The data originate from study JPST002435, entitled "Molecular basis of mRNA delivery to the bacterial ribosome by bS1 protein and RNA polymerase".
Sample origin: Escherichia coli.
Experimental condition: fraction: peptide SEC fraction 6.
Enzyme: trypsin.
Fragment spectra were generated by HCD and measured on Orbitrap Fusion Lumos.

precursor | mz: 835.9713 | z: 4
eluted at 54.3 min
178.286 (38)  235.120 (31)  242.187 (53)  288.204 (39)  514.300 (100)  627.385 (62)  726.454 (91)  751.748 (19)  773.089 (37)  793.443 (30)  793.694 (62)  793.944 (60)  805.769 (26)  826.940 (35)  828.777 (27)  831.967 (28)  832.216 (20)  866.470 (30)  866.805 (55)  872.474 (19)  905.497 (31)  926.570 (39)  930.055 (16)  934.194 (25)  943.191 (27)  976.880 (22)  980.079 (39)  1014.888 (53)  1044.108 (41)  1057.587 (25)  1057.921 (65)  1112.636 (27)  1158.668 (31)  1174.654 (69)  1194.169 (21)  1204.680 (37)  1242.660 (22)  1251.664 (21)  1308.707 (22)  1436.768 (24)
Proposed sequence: AVKDQIDAIYHQTGVRPLVFYSIVLPEIR (0.90)
Mods: none
Chemical formula: C155H246N40O42
Monoisotopic mass: 3339.8343 Da
Mass error: +6.5 ppm
Explained intensity: 59%
Protein's organism: Escherichia coli
Observed mass: 3339.856 Da
Residues the ladder does not order: A1-V2, D4-I9, T13-Y21, P26-E27, I28-R29
Peak labels:
ion	m/z
y4	514.300
y6	726.454
y27 3+ isotope	1057.921
y5	627.385
y27 4+ isotope	793.694
y27 4+ 2nd isotope	793.944
y26 3+	1014.888
y18 2+	1044.108
y2	288.204
y8	926.570
y17 2+	980.079
b24 3+	905.497
y27 4+	793.443
y19 2+	1112.636
b25 3+	943.191
b21 3+	805.769
y27 3+	1057.587
b22-H2O 2+	1242.660
y20 2+	1194.169
b22 2+	1251.664
b23 3+	872.474